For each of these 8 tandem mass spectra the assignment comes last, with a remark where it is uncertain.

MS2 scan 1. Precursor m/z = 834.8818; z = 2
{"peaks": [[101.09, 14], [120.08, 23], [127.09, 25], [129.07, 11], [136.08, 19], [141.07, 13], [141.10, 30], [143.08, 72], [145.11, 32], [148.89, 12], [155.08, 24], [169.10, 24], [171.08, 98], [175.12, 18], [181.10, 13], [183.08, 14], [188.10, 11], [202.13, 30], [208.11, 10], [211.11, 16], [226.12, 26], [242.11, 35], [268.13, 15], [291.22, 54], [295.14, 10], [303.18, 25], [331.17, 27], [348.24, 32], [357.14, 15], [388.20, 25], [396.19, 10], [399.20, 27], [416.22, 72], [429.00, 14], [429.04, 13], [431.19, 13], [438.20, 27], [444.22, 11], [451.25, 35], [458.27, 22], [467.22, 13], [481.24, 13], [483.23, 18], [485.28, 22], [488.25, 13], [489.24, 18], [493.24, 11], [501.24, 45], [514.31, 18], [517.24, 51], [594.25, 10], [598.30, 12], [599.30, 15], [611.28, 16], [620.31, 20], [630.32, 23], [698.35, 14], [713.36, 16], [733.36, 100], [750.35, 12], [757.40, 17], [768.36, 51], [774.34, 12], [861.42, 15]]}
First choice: [+144.1021]-ENELTYYC[+57.0215]C[+57.0215]K[+144.1021] selected as M+1 - firm
Assignments: {"y1": 291.22, "y2": 451.25, "y3": 611.28, "y4": 774.34, "b2": 388.20, "b3": 517.24, "b4": 630.32, "y3-17": 594.25, "b5-18": 713.36, "a3": 489.24, "imm. Y": 136.08, "cleaved tag": 145.11}

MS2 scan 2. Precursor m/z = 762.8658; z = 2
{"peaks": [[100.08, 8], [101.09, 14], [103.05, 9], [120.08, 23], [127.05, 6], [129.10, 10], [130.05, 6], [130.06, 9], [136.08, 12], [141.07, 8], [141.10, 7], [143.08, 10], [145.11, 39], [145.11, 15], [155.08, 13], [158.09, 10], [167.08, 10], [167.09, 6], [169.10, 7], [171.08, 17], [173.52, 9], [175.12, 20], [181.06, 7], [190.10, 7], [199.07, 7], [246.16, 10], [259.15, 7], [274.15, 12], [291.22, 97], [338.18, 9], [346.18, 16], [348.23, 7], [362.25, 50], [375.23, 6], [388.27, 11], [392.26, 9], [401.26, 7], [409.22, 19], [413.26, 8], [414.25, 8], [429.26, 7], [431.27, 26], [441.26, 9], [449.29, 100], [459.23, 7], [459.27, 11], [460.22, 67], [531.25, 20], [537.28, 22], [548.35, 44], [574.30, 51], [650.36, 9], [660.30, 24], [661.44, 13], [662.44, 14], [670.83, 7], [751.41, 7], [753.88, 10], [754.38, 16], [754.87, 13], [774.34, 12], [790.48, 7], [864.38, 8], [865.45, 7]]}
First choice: [+144.1021]-EE[+57.0215]AENTLQSFR - tentative
Assignments: {"y1": 175.12, "y3": 409.22, "y4": 537.28, "y5": 650.36, "y6": 751.41, "y7": 865.45, "b1": 274.15, "b2": 460.22, "b3": 531.25, "b4": 660.30, "b5": 774.34, "y1-17": 158.09, "a1": 246.16, "imm. F": 120.08, "cleaved tag": 145.11}

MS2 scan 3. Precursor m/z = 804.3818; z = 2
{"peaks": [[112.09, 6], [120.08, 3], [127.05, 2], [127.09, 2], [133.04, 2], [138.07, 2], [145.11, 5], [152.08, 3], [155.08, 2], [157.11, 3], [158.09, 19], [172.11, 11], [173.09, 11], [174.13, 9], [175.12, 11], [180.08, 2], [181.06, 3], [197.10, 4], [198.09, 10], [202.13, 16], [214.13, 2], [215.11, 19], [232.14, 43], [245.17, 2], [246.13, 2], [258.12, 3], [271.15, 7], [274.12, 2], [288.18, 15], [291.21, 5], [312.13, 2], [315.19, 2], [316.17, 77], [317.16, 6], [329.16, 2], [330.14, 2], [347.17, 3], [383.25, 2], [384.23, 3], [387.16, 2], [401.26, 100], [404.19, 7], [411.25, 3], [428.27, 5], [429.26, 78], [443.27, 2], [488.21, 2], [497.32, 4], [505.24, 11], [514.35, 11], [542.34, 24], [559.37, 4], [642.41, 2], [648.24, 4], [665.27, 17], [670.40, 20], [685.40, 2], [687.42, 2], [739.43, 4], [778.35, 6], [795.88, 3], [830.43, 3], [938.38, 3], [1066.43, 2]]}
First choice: [+144.1021]-GNLLQC[+57.0215]IC[+57.0215]TGN[+0.9840]GR - good
Assignments: {"y1": 175.12, "y2": 232.14, "y3": 347.17, "y4": 404.19, "y5": 505.24, "y6": 665.27, "y7": 778.35, "y8": 938.38, "y9": 1066.43, "b1": 202.13, "b2": 316.17, "b3": 429.26, "b4": 542.34, "b5": 670.40, "b6": 830.43, "y1-18": 157.11, "y1-17": 158.09, "y2-18": 214.13, "y2-17": 215.11, "y3-18": 329.16, "y3-17": 330.14, "y4-17": 387.16, "y5-17": 488.21, "y6-17": 648.24, "b3-18": 411.25, "a1": 174.13, "a2": 288.18, "a3": 401.26, "a4": 514.35, "a5": 642.41, "precursor-17(2+)": 795.88, "internal C[+57.0215]I-28": 246.13, "internal C[+57.0215]I": 274.12, "imm. R-17": 112.09, "imm. C(cam)": 133.04, "cleaved tag": 145.11}

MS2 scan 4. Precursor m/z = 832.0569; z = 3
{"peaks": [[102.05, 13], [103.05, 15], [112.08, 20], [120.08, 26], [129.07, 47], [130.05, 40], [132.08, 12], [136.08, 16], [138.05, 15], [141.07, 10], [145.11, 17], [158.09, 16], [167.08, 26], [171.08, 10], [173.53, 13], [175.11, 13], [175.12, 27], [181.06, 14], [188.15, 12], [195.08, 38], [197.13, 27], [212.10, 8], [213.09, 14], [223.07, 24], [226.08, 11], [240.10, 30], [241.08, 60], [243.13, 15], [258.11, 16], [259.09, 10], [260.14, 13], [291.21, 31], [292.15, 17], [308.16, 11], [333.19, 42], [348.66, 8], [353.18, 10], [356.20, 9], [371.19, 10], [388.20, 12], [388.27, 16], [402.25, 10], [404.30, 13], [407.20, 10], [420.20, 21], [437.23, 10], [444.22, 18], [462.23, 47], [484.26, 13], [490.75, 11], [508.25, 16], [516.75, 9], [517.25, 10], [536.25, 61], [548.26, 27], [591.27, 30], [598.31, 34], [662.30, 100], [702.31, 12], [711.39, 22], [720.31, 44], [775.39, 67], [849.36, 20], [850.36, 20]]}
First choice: [+144.1021]-M[+15.9949]QQNIQELEEQLEEEESAR selected as M+1 - firm
Assignments: {"y1": 175.12, "y3": 333.19, "y4": 462.23, "y5": 591.27, "y6": 720.31, "y7": 849.36, "b1": 292.15, "b2": 420.20, "b3": 548.26, "b4": 662.30, "b5": 775.39, "y1-17": 158.09, "y4-18": 444.22, "y6-18": 702.31, "b2-64": 356.20, "b3-64": 484.26, "b4-64": 598.31, "b5-64": 711.39, "internal IQE-18": 353.18, "internal IQE": 371.19, "imm. E": 102.05, "cleaved tag": 145.11, "y7+i": 850.36}

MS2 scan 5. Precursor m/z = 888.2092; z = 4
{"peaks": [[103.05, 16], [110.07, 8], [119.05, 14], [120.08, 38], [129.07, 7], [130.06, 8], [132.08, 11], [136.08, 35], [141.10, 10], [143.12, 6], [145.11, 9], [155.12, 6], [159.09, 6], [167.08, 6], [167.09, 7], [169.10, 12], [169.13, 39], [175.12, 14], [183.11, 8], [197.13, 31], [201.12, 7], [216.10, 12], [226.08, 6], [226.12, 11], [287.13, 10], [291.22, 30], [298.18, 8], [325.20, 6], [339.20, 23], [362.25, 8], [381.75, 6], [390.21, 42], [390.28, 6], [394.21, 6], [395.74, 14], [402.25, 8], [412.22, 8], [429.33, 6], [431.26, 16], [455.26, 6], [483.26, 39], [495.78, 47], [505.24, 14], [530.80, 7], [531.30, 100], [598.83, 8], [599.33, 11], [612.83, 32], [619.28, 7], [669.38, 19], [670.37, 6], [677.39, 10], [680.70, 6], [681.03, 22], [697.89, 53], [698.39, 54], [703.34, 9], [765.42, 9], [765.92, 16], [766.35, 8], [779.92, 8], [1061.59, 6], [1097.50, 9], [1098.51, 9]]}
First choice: [+144.1021]-MK[+144.1021]EIAEAYLGYPVTN[+0.9840]AVITVPAYFNDSQR - tentative; alternatively [+144.1021]-MK[+144.1021]EIAEAYLGYPVTNAVITVPAYFNDSQR selected as M+1 - speculative
Deamidation and a 13C precursor both add about 1 Da.
Assignments for the leading candidate: {"y1": 175.12, "y3": 390.21, "y4": 505.24, "y5": 619.28, "y6": 766.35, "y9": 1097.50, "b3": 677.39, "b3(2+)": 339.20, "b4(2+)": 395.74, "b5(2+)": 431.26, "b6(2+)": 495.78, "b7": 1061.59, "b7(2+)": 531.30, "b8(2+)": 612.83, "b9(2+)": 669.38, "b10(2+)": 697.89, "internal PA-28": 141.10, "internal PA": 169.10, "internal PV-28": 169.13, "internal VT-18": 183.11, "internal PV": 197.13, "internal VT": 201.12, "internal SQ": 216.10, "internal PVT": 298.18, "internal K[+144.1021]E": 402.25, "imm. F": 120.08, "imm. Y": 136.08, "cleaved tag": 145.11, "b10(2+)+i": 698.39, "y9+i": 1098.51}

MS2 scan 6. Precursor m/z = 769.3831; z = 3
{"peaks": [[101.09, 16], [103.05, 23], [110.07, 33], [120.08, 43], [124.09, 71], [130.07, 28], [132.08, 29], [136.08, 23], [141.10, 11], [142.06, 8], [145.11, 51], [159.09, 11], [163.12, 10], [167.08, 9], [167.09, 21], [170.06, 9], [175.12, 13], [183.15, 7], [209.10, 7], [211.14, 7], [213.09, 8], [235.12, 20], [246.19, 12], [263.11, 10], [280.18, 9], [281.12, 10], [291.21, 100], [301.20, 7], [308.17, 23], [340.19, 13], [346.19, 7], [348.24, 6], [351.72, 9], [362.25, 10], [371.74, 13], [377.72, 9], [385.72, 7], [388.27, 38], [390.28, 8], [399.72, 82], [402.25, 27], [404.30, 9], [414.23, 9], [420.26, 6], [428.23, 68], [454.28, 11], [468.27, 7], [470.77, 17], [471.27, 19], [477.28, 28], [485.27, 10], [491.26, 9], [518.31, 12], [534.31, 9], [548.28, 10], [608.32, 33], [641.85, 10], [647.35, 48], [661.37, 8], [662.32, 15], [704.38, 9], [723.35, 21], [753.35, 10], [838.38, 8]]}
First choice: [+144.1021]-YPIEHGIITNWDDME[+57.0215]K[+144.1021] - tentative; alternatively [+144.1021]-YPIEHGIITNWDDM[+57.0215]EK[+144.1021] - speculative
The site of the modification is ambiguous.
Assignments for the leading candidate: {"y1": 291.21, "y2": 477.28, "y3": 608.32, "y4": 723.35, "y5": 838.38, "b1": 308.17, "b3": 518.31, "b4": 647.35, "b8(2+)": 534.31, "b10(2+)": 641.85, "y11-17(2+)": 753.35, "a1": 280.18, "internal PIE": 340.19, "imm. H": 110.07, "imm. Y": 136.08, "imm. W": 159.09, "cleaved tag": 145.11}

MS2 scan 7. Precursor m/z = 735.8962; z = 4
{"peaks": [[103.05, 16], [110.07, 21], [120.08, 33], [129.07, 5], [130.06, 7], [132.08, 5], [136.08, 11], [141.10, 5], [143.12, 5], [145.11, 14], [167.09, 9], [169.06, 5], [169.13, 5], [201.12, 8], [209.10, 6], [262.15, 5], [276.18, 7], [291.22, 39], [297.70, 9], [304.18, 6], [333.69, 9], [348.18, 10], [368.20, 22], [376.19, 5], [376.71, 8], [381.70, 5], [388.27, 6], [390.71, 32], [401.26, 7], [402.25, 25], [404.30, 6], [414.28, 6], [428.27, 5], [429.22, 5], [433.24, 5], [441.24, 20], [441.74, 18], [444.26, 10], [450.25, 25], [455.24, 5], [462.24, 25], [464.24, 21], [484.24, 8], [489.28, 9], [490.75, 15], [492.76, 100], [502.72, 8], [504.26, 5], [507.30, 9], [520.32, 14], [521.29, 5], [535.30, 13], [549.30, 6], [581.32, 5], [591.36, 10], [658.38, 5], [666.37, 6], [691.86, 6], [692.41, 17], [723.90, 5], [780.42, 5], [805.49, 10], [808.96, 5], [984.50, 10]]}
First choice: [+144.1021]-VIH[+57.0215]DNFGIVEGLMTTVHAITATQK[+144.1021] - tentative
Assignments: {"y1": 291.22, "y3": 520.32, "y4": 591.36, "y5": 692.41, "y6": 805.49, "y8(2+)": 507.30, "b3(2+)": 276.18, "b4": 666.37, "b4(2+)": 333.69, "b5": 780.42, "b5(2+)": 390.71, "b6(2+)": 464.24, "b7": 984.50, "b7(2+)": 492.76, "b8(2+)": 549.30, "b11(2+)": 691.86, "y2-18": 401.26, "y2-17": 402.25, "b5-18(2+)": 381.70, "b6-18(2+)": 455.24, "b7-17(2+)": 484.24, "internal TV": 201.12, "internal HA": 209.10, "imm. H": 110.07, "imm. F": 120.08, "cleaved tag": 145.11}

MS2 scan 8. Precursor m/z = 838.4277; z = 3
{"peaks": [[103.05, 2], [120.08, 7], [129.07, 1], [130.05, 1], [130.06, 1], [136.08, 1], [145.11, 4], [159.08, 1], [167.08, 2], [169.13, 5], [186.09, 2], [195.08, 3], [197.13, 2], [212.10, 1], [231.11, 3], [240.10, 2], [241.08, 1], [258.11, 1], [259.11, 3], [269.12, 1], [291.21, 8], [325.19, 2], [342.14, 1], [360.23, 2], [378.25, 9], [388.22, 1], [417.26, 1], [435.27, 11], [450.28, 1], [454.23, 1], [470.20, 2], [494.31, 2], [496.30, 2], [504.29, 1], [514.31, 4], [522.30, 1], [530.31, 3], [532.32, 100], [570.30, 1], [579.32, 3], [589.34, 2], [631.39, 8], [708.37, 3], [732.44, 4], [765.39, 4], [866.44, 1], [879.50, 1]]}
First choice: [+144.1021]-ITYGE[+57.0215]TGGNSPVQEFTVPGSK[+144.1021] - tentative; alternatively [+144.1021]-ITYGETGGNSPVQE[+57.0215]FTVPGSK[+144.1021] - speculative
The site of the modification is ambiguous.
Assignments for the leading candidate: {"y1": 291.21, "y2": 378.25, "y3": 435.27, "y4": 532.32, "y5": 631.39, "y6": 732.44, "y7": 879.50, "b3": 522.30, "b4": 579.32, "b5": 765.39, "b6": 866.44, "y2-18": 360.23, "y3-18": 417.26, "y4-18": 514.31, "b3-18": 504.29, "a3": 494.31, "internal TG": 159.08, "internal PV-28": 169.13, "internal PV": 197.13, "internal QE-18": 240.10, "internal QE": 258.11, "internal PVQ": 325.19, "internal PVQE": 454.23, "imm. F": 120.08, "imm. Y": 136.08}

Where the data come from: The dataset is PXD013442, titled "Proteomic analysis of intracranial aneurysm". The sample was sourced from Homo sapiens. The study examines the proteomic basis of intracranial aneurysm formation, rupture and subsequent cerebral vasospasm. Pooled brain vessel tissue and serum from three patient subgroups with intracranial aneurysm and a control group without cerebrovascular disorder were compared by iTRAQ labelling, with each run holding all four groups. Pooled tissue disrupted in liquid nitrogen, lysed in 0.5% SDS/100 mM TEAB, BCA assay; serum pooled and depleted with MARS-14 column; iTRAQ labelling; LC-MS/MS on LTQ Orbitrap. Recorded for this sample: material: brain vessel tissue; groups in itraq mix: control and three intracranial aneurysm subgroups (pooled). Cleavage enzyme: trypsin. Note that the data were acquired on LTQ Orbitrap with HCD fragmentation.